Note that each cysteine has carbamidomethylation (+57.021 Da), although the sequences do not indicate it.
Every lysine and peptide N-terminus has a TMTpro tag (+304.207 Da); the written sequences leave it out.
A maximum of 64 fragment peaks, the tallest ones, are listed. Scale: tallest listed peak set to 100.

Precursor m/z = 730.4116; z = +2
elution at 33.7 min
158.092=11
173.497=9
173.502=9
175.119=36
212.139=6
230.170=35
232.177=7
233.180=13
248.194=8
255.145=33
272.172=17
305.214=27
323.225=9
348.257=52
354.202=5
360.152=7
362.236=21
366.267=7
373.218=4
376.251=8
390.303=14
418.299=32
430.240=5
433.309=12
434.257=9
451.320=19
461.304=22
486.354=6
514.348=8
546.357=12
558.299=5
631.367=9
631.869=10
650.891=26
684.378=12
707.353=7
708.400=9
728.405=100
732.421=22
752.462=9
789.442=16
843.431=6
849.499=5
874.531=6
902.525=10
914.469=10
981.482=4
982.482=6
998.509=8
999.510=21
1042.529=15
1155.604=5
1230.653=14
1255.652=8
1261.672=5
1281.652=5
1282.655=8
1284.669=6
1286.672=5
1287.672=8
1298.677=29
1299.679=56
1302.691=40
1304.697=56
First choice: LQADGLQGTPR
Confidence in the match: secure
Modified residues: only the fixed ones; Elemental formula: C56[13C]7H107N17[15N]2O20; Error: -2.0 ppm; Bonds covered: 10 of 10; Organism: Rattus norvegicus; Observed mass: 1458.809 Da; Residues the ladder does not order: none
Annotated peaks: y1-NH3 158.092; y1 175.119; y2-NH3 255.145; y2 272.172; tag ion 305.214; y3 373.218; a1 390.303; b1 418.299; y4 430.240; b2 546.357; y5 558.299; y7 728.405; b4 732.421; b5 789.442; y8 843.431; a6 874.531; b6 902.525; y9 914.469; y10 1042.529

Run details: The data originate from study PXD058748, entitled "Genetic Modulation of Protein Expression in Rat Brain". The sample analysed here came from Rattus norvegicus. Sample details: material: whole brain. The digest was prepared with trypsin. Acquisition: HCD on Orbitrap Fusion.